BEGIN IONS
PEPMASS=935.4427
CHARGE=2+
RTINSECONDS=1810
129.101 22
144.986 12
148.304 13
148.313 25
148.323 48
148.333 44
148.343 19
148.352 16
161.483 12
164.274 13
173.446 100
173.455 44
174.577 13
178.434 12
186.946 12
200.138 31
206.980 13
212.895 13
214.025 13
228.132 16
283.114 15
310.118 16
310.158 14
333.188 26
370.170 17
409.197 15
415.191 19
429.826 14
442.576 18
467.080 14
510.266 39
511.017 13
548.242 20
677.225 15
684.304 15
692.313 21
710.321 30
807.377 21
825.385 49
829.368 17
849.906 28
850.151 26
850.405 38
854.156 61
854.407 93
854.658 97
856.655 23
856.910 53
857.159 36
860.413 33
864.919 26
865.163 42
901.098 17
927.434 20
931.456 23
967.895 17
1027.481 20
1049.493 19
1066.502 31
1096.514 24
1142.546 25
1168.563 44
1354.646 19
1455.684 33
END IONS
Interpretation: SGAQATWTELPW[Dioxidation]PHEK (prob. 40%)
Neutral mass: 1868.871 Da
Ion assignments: 129.10: y(1)-H2O; 415.19: b(5); 510.27: y(4); 684.30: b(7)-H2O; 710.32: y(5)-H2O; 807.38: y(6)-H2O; 825.39: y(6); 854.41: y(14)-H2O++; 1027.48: b(10)-H2O; 1049.49: y(8)-H2O; 1142.55: b(11); 1168.56: y(9); 1354.65: y(10); 1455.68: y(11)

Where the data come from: Experimental condition: organism: Homo sapiens; material: purified holo-transferrin coupled to thiorhodamine singlet oxygen generator; biocytin-hydrazide: 5 mM; method: nanoLC reversed phase C18, Orbitrap Fusion Lumos, data-dependent acquisition. Enzymatic digestion was performed using trypsin. Method used for fragmentation: HCD.